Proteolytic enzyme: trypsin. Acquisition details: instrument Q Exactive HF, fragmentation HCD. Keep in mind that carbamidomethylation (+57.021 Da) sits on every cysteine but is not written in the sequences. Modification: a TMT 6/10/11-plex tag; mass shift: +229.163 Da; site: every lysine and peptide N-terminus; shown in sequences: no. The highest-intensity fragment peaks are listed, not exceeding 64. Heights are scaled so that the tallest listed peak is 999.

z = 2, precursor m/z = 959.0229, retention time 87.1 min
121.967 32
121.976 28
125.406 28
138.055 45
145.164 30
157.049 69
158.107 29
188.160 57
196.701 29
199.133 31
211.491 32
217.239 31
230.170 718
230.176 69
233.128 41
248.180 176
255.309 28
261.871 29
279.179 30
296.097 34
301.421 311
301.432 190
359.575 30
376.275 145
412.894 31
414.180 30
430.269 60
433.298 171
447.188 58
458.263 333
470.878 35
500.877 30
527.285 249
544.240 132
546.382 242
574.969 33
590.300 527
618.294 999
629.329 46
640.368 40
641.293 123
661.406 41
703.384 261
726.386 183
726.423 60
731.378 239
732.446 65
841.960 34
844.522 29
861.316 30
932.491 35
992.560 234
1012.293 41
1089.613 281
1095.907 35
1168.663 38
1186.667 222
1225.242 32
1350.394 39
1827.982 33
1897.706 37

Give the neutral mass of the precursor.
Taking the proton mass 1.00728 off the m/z and then multiplying by 2 gives 1916.031 Da.

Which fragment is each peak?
{"230.170": "tag ion", "376.275": "y1", "430.269": "a2", "433.298": "y2", "447.188": "PYAD internal", "458.263": "b2", "544.240": "PPYAD internal", "546.382": "y3", "590.300": "a3", "618.294": "b3", "641.293": "PPPYAD internal", "661.406": "y4", "703.384": "a4", "731.378": "b4", "732.446": "y5", "992.560": "y7", "1089.613": "y8", "1168.663": "y9-H2O", "1186.667": "y9"}

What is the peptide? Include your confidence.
{"PMCIPPPYADLGK": "near certain"}

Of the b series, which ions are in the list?
b2, b3 and b4.

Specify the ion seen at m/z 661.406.
m/z 661.406 = y4; the last 4 residues (DLGK), charge 1+.

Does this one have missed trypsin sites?
No missed cleavages.

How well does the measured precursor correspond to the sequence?
+0.4 ppm, based on a calculated m/z of 959.0226.